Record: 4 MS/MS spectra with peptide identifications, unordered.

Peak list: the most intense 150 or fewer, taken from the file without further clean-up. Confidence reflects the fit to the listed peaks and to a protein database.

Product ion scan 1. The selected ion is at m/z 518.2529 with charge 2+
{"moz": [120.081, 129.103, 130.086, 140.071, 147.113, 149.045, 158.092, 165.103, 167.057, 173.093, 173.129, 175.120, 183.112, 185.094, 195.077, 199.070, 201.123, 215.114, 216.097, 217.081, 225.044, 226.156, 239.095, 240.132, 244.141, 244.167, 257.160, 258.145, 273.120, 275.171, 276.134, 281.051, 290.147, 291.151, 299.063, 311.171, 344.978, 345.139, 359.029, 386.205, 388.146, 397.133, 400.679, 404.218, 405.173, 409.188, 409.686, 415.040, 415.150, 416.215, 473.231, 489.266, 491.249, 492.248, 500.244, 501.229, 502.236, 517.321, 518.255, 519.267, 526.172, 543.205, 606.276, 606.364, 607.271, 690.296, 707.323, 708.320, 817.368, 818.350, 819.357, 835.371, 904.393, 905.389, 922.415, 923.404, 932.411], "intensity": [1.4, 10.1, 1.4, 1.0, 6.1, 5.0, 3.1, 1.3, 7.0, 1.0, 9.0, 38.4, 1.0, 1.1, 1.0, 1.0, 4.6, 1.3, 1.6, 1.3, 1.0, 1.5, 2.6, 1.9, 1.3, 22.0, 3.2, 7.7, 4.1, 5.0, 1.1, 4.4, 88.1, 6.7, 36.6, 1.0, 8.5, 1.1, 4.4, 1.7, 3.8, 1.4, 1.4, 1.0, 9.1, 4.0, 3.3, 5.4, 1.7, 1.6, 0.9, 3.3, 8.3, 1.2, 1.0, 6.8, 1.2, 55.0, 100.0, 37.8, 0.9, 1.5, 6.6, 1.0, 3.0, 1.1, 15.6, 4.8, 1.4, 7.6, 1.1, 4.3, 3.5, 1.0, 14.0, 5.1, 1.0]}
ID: LSQTDSEQK
Conf.: 99%
Monoisotopic mass: 1034.4880 Da
Marked peaks:
147.11  y1
275.17  y2
404.22  y3
491.25  y4
606.28  y5
707.32  y6
835.37  y7
922.42  y8
201.12  b2
129.10  y1-H2O
130.09  y1-NH3
257.16  y2-H2O
258.15  y2-NH3
386.21  y3-H2O
473.23  y4-H2O
690.30  y6-NH3
817.37  y7-H2O
818.35  y7-NH3
409.19  y7-H2O 2+
904.39  y8-H2O
183.11  b2-H2O
311.17  b3-H2O
173.13  a2
518.26  precursor 2+
345.14  int. QTD
409.69  y7-H2O 2+ isotope
492.25  y4 isotope
708.32  y6 isotope
819.36  y7-NH3 isotope
905.39  y8-H2O isotope

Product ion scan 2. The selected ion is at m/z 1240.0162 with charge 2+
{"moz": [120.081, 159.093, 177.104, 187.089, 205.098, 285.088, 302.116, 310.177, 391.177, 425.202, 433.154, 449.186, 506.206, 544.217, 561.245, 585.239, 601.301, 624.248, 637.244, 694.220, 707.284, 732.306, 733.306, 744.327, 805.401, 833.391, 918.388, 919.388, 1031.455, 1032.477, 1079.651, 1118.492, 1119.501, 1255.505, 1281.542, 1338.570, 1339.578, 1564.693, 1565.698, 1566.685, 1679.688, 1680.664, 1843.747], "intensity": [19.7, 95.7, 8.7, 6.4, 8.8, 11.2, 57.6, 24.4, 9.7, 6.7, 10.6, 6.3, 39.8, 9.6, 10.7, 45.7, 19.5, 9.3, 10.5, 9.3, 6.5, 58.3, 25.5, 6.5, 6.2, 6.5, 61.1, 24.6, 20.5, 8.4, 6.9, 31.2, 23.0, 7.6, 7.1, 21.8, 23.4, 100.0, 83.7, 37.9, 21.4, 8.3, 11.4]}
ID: GFWDMYDPEGYSLWFC(cam)DYK
Conf.: 99%
Monoisotopic mass: 2477.9973 Da
Marked peaks:
310.18  y2
425.20  y3
585.24  y4
732.31  y5
918.39  y6
1031.46  y7
1118.49  y8
1281.54  y9
1338.57  y10
1564.69  y12
1679.69  y13
205.10  b2
391.18  b3
506.21  b4
637.24  b5
187.09  b2-H2O
177.10  a2
302.12  int. WD
433.15  int. WDM
449.19  int. FWD
120.08  immonium F
159.09  immonium W
733.31  y5 isotope
919.39  y6 isotope
1119.50  y8 isotope
1339.58  y10 isotope
1565.70  y12 isotope

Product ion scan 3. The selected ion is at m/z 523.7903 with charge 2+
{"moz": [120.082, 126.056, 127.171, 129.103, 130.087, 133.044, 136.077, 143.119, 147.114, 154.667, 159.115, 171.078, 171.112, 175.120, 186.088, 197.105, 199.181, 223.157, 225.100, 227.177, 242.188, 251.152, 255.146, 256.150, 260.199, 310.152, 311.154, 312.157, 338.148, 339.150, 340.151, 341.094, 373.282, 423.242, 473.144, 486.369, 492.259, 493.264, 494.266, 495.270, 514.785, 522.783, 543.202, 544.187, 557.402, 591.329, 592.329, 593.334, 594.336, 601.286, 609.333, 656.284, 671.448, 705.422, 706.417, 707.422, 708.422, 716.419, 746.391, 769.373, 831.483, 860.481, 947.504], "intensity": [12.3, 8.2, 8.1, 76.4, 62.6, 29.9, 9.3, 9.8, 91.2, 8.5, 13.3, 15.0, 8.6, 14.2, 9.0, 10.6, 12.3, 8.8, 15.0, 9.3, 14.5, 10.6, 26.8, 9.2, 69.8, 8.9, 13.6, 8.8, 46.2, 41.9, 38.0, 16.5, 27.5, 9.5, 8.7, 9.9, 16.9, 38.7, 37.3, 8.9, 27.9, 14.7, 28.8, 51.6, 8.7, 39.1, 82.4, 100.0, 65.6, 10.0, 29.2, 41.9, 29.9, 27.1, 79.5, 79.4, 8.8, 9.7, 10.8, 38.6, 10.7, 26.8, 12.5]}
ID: QSC(cam)NALLLK
Conf.: 99%
Monoisotopic mass: 1045.5590 Da
Marked peaks:
147.11  y1
260.20  y2
373.28  y3
486.37  y4
557.40  y5
671.45  y6
831.48  y7
129.10  y1-H2O
130.09  y1-NH3
242.19  y2-H2O
473.14  b4-NH3
543.20  b5-H2O
544.19  b5-NH3
656.28  b6-H2O
769.37  b7-H2O
514.79  precursor-H2O 2+
133.04  immonium C(cam)

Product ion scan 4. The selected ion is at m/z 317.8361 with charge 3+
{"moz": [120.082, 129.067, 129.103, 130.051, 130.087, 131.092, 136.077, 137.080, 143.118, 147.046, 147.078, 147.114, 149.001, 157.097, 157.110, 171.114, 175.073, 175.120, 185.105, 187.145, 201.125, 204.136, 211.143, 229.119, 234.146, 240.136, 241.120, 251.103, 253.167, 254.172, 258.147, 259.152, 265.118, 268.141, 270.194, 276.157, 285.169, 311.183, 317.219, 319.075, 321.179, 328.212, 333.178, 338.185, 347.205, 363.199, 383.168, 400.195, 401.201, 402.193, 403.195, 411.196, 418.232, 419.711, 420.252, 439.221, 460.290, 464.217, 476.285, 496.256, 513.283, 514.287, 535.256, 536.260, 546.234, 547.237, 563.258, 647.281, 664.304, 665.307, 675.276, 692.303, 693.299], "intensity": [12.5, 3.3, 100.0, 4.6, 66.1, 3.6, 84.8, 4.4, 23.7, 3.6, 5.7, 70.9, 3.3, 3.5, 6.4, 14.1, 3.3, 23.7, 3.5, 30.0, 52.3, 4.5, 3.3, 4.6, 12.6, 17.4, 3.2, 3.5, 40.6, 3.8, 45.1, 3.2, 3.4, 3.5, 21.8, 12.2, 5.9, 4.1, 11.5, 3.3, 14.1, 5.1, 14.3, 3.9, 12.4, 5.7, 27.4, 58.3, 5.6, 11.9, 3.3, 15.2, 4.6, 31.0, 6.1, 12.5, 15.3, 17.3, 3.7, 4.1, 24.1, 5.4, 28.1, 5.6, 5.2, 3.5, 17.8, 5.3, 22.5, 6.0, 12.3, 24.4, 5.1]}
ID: IRQDYEK
Conf.: 98%
Monoisotopic mass: 950.4821 Da
Marked peaks:
147.11  y1
276.16  y2
439.22  y3
419.71  y6 2+
270.19  b2
513.28  b4
129.10  y1-H2O
130.09  y1-NH3
258.15  y2-H2O
664.30  y5-H2O
411.20  y6-NH3 2+
253.17  b2-NH3
496.26  b4-NH3
285.17  int. RQ
400.20  int. RQD
563.26  int. RQDY
136.08  immonium Y
131.09  y1-NH3 isotope
137.08  immonium Y isotope
254.17  b2-NH3 isotope
259.15  y2-H2O isotope
401.20  int. RQD isotope
514.29  b4 isotope
665.31  y5-H2O isotope

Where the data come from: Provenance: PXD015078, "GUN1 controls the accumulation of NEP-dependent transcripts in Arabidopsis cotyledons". The sample under study is from Arabidopsis thaliana. Soluble protein extracts from 6-day-old seedlings grown on plates with or without the plastid translation inhibitor lincomycin were analysed by DDA proteomics to find chloroplast transit peptide fragments. Wild type and gun1 mutants were compared; the runs here are wild type (Col-0) only. Soluble proteins from ground 6 DAS seedlings in HEPES buffer, short SDS-PAGE, in-gel trypsin digestion; nanoLC on a 40 cm C18 column, 60 min gradient, Q Exactive HF DDA (top 30). The protease used was trypsin.